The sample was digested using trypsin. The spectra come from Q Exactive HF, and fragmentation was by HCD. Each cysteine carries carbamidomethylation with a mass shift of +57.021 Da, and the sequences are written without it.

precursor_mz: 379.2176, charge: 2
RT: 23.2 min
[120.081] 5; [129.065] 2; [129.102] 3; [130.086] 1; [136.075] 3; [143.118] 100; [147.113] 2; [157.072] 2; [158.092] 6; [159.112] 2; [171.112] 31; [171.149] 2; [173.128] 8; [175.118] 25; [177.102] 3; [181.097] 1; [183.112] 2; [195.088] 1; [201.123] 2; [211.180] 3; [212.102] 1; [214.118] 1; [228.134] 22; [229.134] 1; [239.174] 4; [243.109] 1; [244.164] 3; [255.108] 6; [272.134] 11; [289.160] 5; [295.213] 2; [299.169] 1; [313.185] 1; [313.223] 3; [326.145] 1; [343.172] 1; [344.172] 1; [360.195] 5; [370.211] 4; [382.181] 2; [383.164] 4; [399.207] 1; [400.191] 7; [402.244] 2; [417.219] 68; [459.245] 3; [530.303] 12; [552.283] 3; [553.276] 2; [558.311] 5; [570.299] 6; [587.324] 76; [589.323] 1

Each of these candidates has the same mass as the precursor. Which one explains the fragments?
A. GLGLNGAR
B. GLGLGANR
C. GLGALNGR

GLGLGANR, labeled B. b and y ions matched to peaks: 6 for A, 8 for B and 6 for C.

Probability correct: 99%
Ions assigned: y1 (175.118); y2 (289.160); y3 (360.195); y4 (417.219); y5 (530.303); y6 (587.324); b2 (171.112); b3 (228.134); y1-NH3 (158.092); y2-NH3 (272.134); y3-NH3 (343.172); y4-H2O (399.207); y4-NH3 (400.191); y6-NH3 (570.299); a2 (143.118); precursor-H2O++ (370.211); internal GA (129.065); internal GAN (243.109); internal GLGA (299.169)